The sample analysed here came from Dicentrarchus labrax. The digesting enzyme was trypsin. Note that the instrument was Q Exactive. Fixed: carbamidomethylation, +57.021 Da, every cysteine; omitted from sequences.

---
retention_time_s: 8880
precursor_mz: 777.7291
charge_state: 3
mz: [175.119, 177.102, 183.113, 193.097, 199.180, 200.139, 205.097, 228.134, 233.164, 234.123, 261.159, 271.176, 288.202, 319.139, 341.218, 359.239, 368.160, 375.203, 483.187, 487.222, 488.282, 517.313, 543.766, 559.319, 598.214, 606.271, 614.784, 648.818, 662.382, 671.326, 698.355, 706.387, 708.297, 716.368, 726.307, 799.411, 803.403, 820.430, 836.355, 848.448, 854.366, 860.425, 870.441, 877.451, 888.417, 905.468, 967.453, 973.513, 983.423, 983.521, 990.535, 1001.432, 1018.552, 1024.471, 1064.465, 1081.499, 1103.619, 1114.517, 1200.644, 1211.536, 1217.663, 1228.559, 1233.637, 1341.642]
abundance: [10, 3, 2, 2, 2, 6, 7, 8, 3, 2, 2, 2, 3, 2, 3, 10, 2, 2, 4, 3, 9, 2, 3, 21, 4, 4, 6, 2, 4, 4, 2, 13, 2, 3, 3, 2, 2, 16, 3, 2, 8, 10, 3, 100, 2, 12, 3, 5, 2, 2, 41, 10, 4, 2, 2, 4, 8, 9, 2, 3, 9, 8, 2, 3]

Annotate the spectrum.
[(175.119, "y1"), (177.102, "a2"), (200.139, "int LN-CO"), (205.097, "b2"), (228.134, "int LN"), (233.164, "int FL-CO"), (261.159, "int FL"), (271.176, "y2-NH3"), (288.202, "y2"), (319.139, "int GNF"), (341.218, "int LNL"), (359.239, "y3"), (368.160, "b3"), (375.203, "int FLN"), (483.187, "b4"), (488.282, "y4"), (517.313, "int KQFL"), (559.319, "y5"), (598.214, "b5"), (606.271, "b10-NH3²⁺"), (614.784, "b10²⁺"), (671.326, "b11²⁺"), (706.387, "y6"), (708.297, "b6-H2O"), (726.307, "b6"), (803.403, "y7-NH3"), (820.430, "y7"), (836.355, "b7-H2O"), (854.366, "b7"), (860.425, "y8-NH3"), (877.451, "y8"), (973.513, "y9-NH3"), (983.423, "b8-H2O"), (990.535, "y9"), (1001.432, "b8"), (1103.619, "y10"), (1114.517, "b9"), (1200.644, "y11-NH3"), (1211.536, "b10-NH3"), (1217.663, "y11"), (1228.559, "b10"), (1341.642, "b11")]

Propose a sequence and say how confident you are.
FGYDDKQFLNLLGNFAEALR
Confidence: 99%
Other candidates: -
Likely also present: QLTEMLPGILSQLGADSLSSLR (3+), giving y6 662.382, b6 716.368, y8 848.448, b8 870.441, y9 905.468, b9 983.521, y10 1018.552, y12 1233.637